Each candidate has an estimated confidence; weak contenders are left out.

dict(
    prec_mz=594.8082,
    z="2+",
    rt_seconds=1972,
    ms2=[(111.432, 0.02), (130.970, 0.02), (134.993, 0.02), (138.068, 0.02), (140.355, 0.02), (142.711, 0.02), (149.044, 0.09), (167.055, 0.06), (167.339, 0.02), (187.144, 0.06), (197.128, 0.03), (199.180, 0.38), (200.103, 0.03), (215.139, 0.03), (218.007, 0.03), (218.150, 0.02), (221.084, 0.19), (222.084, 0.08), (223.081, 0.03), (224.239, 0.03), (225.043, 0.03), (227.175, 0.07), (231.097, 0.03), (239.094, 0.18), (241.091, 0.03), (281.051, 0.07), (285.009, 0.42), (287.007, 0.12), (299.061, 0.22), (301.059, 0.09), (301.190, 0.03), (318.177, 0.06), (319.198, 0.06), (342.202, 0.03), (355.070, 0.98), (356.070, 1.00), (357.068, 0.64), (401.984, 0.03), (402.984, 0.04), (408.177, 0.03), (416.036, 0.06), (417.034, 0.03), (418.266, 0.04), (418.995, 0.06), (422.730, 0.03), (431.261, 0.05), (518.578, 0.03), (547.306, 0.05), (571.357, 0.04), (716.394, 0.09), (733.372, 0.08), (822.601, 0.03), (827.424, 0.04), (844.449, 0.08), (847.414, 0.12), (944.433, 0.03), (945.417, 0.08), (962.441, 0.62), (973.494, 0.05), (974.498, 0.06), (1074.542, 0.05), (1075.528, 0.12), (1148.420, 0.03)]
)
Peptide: LIDNGEEVTAK [very high]
Modified residues: none; Molecular formula: C50H85N13O20; Theoretical neutral mass: 1187.6034 Da; Explained intensity: 24%; Cleavages seen: 8 of 10; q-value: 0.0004; Measured neutral mass: 1187.602 Da
Marked peaks:
199.180 a2
218.150 y2
227.175 b2
301.190 y3-H2O
319.198 y3
342.202 b3
418.266 y4
547.306 y5
733.372 y7
847.414 y8
944.433 y9-H2O
945.417 y9-NH3
962.441 y9
1075.528 y10
Probable second peptide in the scan: LTEQGEVIGNK/2 at m/z 594.32, with b2 215.139, y3 318.177, y4 431.261, y7 716.394, y8 844.449, y9 973.494, y10 1074.542

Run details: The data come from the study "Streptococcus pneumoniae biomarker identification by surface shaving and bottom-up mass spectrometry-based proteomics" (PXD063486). Sampled organism(s): Streptococcus pneumoniae. Sample conditions: strain: CCUG 17113; material: intact cells (surface-shaved peptides); medium: Columbia agar with 5% horse blood; time: 18 h (stationary phase); extract: trypsin surface shaving; method: Orbitrap Fusion Lumos, DDA. Digested with trypsin.